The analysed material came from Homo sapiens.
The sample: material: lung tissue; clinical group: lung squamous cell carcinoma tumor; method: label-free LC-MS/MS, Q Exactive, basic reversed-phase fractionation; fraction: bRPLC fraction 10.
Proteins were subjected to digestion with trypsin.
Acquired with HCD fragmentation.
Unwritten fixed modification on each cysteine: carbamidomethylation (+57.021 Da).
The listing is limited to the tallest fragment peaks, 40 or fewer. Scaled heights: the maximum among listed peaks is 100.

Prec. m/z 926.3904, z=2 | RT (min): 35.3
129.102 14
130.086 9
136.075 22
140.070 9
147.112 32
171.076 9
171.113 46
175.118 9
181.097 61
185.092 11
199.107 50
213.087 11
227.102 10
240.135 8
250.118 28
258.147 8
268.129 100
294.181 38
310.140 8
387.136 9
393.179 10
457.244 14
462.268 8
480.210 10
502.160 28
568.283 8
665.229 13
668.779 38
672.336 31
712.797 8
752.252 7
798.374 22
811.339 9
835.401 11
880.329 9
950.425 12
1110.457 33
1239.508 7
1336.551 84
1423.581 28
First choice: Q(deam)TPTSPECDYSQYFK
Reliability: confident
Runners-up: none in contention
Chemical formula: C81H114N18O30S; Precursor error: -0.4 ppm; Matched intensity: 71%; Backbone bonds with an ion: 11 of 14; Source protein: Keratin, type I cytoskeletal 15 (KRT15, P19012); Protein positions: 144-158; Species: Homo sapiens; Precursor neutral mass: 1850.766 Da
Fragment annotation:
129.102 14 y1-18
130.086 9 y1-17
136.075 22 immonium Y
140.070 9 unknown
147.112 32 y1
171.076 9 unknown
171.113 46 int TP-28
175.118 9 unknown
181.097 61 int TP-18
185.092 11 int SP
199.107 50 int TP
213.087 11 b2-18
227.102 10 int PE
240.135 8 unknown
250.118 28 unknown
258.147 8 unknown
268.129 100 unknown
294.181 38 y2
310.140 8 b3-18
387.136 9 int PEC
393.179 10 unknown
457.244 14 y3
462.268 8 unknown
480.210 10 unknown
502.160 28 int PECD
568.283 8 unknown
665.229 13 unknown
668.779 38 y10^2
672.336 31 y5
712.797 8 unknown
752.252 7 int PECDYS
798.374 22 unknown
811.339 9 y13^2
835.401 11 y6
880.329 9 unknown
950.425 12 y7
1110.457 33 y8
1239.508 7 y9
1336.551 84 y10
1423.581 28 y11